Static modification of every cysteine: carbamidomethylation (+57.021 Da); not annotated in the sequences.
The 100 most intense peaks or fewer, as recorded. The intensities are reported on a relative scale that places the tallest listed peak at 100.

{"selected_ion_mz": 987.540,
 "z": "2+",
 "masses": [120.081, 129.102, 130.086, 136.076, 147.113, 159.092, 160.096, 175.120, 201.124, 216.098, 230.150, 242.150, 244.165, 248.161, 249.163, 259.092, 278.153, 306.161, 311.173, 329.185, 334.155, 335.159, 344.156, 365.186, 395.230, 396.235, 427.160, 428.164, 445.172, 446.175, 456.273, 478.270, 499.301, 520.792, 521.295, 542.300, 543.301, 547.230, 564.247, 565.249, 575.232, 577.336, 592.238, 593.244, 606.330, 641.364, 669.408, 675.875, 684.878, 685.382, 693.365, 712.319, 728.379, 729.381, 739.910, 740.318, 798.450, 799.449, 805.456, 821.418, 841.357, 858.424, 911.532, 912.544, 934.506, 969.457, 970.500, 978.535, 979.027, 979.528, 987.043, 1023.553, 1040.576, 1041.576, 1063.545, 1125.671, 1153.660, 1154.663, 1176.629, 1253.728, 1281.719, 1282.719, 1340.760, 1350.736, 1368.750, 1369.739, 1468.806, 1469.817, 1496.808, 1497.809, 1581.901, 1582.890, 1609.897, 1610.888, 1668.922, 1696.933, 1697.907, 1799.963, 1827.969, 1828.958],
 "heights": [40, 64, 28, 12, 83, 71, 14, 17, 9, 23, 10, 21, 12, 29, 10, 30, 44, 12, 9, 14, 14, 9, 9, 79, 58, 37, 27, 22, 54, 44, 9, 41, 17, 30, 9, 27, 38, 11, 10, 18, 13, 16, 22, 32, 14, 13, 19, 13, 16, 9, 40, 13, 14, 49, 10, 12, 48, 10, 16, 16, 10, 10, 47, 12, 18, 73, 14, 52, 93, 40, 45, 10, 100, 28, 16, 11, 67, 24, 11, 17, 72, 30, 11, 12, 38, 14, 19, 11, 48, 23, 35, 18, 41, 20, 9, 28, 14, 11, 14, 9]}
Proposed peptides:
#1 RTLQGLEIELQSQLSMK [0.50]
#2 RTIQGLEIELQSQLSMK [0.50]
Observed mass: 1973.065 Da
Annotation (best match): 1040.576 [b9]; 979.027 [parent-NH3^2+]; 147.113 [y1]; 365.186 [y3]; 1281.719 [b11]; 1153.660 [b10]; 129.102 [y1-H2O]; 978.535 [parent-H2O^2+]; 1496.808 [b13]; 798.450 [b7]; 911.532 [b8]; 278.153 [y2]; 478.270 [y4]; 1609.897 [b14]; 979.528 [parent-NH3^2+ iso1]; 693.365 [y6]; 1368.750 [b12]; 1581.901 [a14]; 1282.719 [b11 iso1]; 520.792 [b9^2+]; 1041.576 [b9 iso1]; 1696.933 [b15]; 130.086 [y1-NH3]; 1154.663 [b10 iso1]; 1497.809 [b13 iso1]; 216.098 [QS internal]; 242.150 [LQ internal]; 1610.888 [b14 iso1]; 1468.806 [a13]; 669.408 [b6]; 934.506 [y8]; 1253.728 [a11]; 499.301 [b4]; 1063.545 [y9]; 821.418 [y7]; 684.878 [b12^2+]; 805.456 [b14^2+]; 577.336 [b10^2+]; 329.185 [LQS internal]; 606.330 [y5]; 1827.969 [b16]; 641.364 [b11^2+]; 675.875 [b12-H2O^2+]; 1350.736 [b12-H2O]; 1799.963 [y16-H2O]; 1469.817 [a13 iso1]; 1176.629 [y10]; 1125.671 [a10]; 1340.760 [a12]; 739.910 [b13-H2O^2+]; 799.449 [b7 iso1]; 1023.553 [b9-NH3]; 311.173 [LQS-H2O internal]; 1828.958 [b16 iso1]; 685.382 [b12^2+ iso1]; 201.124 [LS internal]; 521.295 [b9^2+ iso1]; 456.273 [b8^2+]; 1668.922 [a15]; 344.156 [QSQ internal]

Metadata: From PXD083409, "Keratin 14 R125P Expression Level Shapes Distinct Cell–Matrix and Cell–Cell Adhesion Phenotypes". The sample was taken from Homo sapiens. The sample: material: integrin adhesion complexes from keratinocytes; time: 72 h culture; extract: DTBP-crosslinked integrin adhesion complex isolation, in-gel trypsin digestion. Proteins were digested with trypsin. Instrument = Q Exactive HF.